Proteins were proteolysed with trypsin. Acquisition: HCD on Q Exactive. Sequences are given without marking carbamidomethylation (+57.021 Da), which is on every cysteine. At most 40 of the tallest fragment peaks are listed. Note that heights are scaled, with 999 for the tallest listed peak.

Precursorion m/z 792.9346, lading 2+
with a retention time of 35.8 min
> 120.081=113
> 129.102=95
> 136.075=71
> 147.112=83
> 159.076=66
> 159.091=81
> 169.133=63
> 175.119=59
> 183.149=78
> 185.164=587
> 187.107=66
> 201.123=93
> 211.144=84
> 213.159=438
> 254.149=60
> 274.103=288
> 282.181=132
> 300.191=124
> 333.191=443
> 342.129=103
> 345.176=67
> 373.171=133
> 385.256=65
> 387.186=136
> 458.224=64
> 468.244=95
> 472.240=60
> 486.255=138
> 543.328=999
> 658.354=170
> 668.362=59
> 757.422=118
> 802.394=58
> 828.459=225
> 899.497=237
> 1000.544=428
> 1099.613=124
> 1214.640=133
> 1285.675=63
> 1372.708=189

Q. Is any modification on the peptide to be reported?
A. Nope.

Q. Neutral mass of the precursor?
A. 1583.855 Da, from (m/z − 1.00728) × 2.

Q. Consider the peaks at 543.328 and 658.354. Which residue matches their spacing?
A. Gap: 115.026 | Match: aspartate (D) | Residue mass: 115.027

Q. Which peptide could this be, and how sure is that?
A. VLSADVTAAVDPIWK (99%)

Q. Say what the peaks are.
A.
  147.112 y1
  333.191 y2
  543.328 y4
  658.354 y5
  899.497 y8
  1000.544 y9
  1099.613 y10
  1214.640 y11
  1285.675 y12
  1372.708 y13
  213.159 b2
  300.191 b3
  486.255 b5
  129.102 y1-H2O
  282.181 b3-H2O
  468.244 b5-H2O
  668.362 b7-H2O
  185.164 a2
  159.076 internal-SA
  183.149 internal-PI-CO
  201.123 internal-LS
  211.144 internal-PI
  274.103 internal-SAD
  373.171 internal-SADV
  387.186 internal-LSAD
  159.091 immonium W

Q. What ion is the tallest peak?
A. The peak at m/z 543.328 is the ion y4, which here means the last 4 residues (PIWK), charge 1+.

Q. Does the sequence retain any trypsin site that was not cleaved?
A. No missed cleavages.